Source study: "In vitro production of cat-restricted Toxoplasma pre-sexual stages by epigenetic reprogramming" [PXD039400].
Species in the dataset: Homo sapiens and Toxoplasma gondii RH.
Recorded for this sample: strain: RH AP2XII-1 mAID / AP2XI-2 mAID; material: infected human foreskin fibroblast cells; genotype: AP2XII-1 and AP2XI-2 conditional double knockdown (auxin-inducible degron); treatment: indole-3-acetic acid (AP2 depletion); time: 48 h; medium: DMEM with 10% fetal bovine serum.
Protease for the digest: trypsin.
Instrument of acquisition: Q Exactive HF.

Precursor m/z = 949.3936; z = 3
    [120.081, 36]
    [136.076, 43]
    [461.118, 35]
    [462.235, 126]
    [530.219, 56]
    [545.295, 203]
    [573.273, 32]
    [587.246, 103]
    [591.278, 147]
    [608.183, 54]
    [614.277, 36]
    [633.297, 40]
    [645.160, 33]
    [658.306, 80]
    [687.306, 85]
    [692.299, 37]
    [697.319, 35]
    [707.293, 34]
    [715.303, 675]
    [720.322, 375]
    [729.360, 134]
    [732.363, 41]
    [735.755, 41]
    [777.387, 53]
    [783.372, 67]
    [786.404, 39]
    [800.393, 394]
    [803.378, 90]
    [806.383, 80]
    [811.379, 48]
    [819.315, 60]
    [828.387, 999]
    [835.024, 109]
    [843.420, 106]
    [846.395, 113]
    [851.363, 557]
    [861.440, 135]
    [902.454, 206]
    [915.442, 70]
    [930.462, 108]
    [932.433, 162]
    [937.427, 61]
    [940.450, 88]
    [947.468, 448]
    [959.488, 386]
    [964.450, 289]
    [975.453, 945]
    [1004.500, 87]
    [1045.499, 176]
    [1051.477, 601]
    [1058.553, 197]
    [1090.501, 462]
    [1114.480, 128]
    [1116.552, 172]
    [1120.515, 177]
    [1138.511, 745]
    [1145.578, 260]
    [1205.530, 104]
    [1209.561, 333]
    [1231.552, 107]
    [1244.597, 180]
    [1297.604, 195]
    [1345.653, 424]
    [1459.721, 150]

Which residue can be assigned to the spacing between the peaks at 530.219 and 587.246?
The observed gap, 57.027, agrees with the residue mass of glycine (G), 57.021.

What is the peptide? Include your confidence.
REDEGQLFDDDDDSASSLMEEWEK (confident, 99%)

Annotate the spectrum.
462.235 -> y3 | 591.278 -> y4 | 720.322 -> y5 | 851.363 -> y6 | 964.450 -> y7 | 1051.477 -> y8 | 1138.511 -> y9 | 1209.561 -> y10 | 530.219 -> b4 | 587.246 -> b5 | 715.303 -> b6 | 828.387 -> b7 | 975.453 -> b8 | 819.315 -> b14++ | 573.273 -> y4-H2O | 1120.515 -> y9-H2O | 687.306 -> a6 | 800.393 -> a7 | 461.118 -> int. DDDD | 120.081 -> Imm-F